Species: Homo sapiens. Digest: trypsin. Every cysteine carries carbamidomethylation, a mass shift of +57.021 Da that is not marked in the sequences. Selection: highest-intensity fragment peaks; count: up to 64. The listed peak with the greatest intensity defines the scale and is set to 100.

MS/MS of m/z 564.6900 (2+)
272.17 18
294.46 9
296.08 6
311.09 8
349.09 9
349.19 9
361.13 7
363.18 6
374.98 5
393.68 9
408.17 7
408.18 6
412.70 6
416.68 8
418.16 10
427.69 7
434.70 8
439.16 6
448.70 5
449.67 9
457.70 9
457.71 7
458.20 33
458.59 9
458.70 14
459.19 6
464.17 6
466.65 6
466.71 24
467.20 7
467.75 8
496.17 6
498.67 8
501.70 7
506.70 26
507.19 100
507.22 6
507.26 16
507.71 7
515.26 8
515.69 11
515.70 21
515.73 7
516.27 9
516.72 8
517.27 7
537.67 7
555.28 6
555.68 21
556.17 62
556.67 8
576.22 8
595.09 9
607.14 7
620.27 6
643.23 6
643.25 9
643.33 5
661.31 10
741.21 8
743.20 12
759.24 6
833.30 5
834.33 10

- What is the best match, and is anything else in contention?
  1. QS(+79.97)PCHS(+79.97)PR | 0.98

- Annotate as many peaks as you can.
  y2 272.17, y3 439.16, y4 576.22, y6 833.30, p-H3PO4^2+ 515.70, p-H2O^2+ 555.68, p-NH3^2+ 556.17

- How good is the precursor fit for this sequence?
  From the calculated m/z, 564.6883, an error of +3.0 ppm follows.

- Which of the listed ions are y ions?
  y2, y3, y4 and y6.

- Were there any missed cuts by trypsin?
  No site was missed.

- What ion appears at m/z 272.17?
  The signal at m/z 272.17 corresponds to y2, namely the last 2 residues (PR), charge 1+.